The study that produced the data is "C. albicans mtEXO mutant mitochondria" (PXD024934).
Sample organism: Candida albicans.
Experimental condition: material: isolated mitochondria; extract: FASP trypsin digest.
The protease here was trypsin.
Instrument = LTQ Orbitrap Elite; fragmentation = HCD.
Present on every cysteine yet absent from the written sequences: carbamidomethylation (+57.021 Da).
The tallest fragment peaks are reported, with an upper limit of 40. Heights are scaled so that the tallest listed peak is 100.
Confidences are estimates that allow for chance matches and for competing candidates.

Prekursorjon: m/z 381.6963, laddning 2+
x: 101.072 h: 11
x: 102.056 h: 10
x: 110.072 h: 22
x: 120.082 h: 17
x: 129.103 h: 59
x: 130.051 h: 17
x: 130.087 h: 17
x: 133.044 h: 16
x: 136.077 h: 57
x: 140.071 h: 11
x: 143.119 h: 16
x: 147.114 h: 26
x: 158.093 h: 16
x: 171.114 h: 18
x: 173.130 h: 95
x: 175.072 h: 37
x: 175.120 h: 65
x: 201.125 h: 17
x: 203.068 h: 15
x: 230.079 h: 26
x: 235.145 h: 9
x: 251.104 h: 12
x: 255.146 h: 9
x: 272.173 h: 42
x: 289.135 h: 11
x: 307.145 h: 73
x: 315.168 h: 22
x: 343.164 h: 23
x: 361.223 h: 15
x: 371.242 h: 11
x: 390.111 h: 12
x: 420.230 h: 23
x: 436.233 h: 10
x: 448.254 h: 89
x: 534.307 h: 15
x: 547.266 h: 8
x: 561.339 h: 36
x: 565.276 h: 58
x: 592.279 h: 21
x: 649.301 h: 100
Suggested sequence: LGGDLCK, 99%
Mods: only the fixed ones | Formula: C31H55N9O11S | Calculated monoisotopic mass: 761.3742 Da | Precursor error: +5.1 ppm | Matched intensity: 39% | Bond coverage: 5 of 6 | Taxon: Candida albicans | Measured neutral mass: 761.378 Da | Residues whose order the peaks leave open: G3-D4
Annotation: 129.103 (y1-H2O) | 130.087 (y1-NH3) | 133.044 (imm C(cam)) | 143.119 (a2) | 147.114 (y1) | 171.114 (b2) | 230.079 (int. GGD) | 289.135 (y2-H2O) | 307.145 (y2) | 315.168 (a4) | 343.164 (b4) | 420.230 (y3) | 592.279 (y5) | 649.301 (y6)